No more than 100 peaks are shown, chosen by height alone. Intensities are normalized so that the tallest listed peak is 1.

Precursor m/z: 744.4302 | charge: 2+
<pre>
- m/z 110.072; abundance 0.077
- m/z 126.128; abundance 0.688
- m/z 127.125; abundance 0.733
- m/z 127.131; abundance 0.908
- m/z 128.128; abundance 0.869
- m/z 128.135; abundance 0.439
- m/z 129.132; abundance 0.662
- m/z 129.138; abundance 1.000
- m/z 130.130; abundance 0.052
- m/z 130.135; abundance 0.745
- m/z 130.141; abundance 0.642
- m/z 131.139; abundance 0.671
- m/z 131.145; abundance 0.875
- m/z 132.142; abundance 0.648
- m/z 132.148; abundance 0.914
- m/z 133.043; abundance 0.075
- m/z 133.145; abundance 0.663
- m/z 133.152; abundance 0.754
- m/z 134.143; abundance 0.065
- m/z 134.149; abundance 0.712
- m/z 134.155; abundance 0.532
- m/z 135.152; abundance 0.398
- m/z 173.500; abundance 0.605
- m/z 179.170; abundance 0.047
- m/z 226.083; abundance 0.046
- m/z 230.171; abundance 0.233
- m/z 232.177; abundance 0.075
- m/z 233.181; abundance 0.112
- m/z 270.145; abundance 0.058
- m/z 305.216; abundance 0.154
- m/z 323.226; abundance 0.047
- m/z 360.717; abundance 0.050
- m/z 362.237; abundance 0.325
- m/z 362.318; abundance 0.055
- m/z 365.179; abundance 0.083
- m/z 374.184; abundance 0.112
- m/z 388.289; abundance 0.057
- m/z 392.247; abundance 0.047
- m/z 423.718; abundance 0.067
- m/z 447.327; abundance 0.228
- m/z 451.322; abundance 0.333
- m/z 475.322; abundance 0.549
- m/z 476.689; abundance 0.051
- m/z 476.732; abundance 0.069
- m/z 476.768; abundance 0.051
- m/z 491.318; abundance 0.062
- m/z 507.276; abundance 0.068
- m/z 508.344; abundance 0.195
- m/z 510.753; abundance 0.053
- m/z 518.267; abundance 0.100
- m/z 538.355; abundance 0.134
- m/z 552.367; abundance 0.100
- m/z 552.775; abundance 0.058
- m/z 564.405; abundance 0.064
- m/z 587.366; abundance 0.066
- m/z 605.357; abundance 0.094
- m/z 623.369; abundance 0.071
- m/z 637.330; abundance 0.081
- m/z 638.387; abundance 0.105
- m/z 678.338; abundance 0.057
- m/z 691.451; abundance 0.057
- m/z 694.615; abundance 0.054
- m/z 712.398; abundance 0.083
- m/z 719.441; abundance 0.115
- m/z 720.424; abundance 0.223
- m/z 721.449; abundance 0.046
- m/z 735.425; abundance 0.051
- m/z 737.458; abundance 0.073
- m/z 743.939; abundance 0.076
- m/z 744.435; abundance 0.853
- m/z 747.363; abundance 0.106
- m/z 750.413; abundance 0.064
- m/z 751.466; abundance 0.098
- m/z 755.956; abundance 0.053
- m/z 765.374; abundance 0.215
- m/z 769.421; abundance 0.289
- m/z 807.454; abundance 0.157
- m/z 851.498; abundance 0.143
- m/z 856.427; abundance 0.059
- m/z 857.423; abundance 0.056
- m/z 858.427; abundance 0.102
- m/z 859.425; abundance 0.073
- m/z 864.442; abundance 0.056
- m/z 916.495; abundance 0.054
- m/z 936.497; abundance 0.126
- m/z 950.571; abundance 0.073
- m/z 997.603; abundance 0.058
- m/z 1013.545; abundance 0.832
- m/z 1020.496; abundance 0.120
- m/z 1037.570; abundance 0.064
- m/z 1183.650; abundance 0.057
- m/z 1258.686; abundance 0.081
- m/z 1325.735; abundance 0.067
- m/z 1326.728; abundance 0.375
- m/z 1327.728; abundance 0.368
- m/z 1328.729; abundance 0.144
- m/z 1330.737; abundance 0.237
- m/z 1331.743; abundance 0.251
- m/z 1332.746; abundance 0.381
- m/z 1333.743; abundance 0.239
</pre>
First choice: [TMTpro]-GLPFGC[Carbamidomethyl]TK[TMTpro], probability 0.99
Elemental formula: C55[13C]14H112N12[15N]4O17S; Calculated monoisotopic mass: 1486.8463 Da; Share of listed intensity explained: 70%; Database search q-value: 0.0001; Source protein: Heterogeneous nuclear ribonucleoprotein F (Hnrnpf, Q9Z2X1); Stretches of unproven order: none
Peak identities: 129.138 is reporter ion, 132.148 is reporter ion, 127.131 is reporter ion, 131.145 is reporter ion, 128.128 is reporter ion, 744.435 is prec 2+, 1013.545 is y6, 133.152 is reporter ion, 130.135 is reporter ion, 127.125 is reporter ion, 134.149 is reporter ion, 126.128 is reporter ion, 131.139 is reporter ion, 133.145 is reporter ion, 129.132 is reporter ion, 132.142 is reporter ion, 130.141 is reporter ion, 475.322 is b2, 134.155 is reporter ion, 128.135 is reporter ion, 135.152 is reporter ion, 451.322 is y1, 362.237 is b1, 769.421 is y4, 447.327 is a2, 305.216 is cleaved tag, 936.497 is b6, 719.441 is b4, 552.367 is y2, 712.398 is y3, 133.043 is imm C(cam), 507.276 is y6 2+, 134.143 is reporter ion, 691.451 is a4, 916.495 is y5, 130.130 is reporter ion, 735.425 is prec-H2O 2+
Probable co-eluting peptide: [TMTpro]-GDNSSVSSLC[Carbamidomethyl]ISPDGK[TMTpro]/3 at m/z 744.39, with 508.344 is y2, 623.369 is y3, 678.338 is b4, 720.424 is y4, 765.374 is b5, 807.454 is y5, 864.442 is b6

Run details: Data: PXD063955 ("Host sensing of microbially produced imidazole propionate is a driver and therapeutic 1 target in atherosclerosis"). Taxonomy: Mus musculus. The protease used was trypsin. Run on Orbitrap Fusion, fragmented with HCD.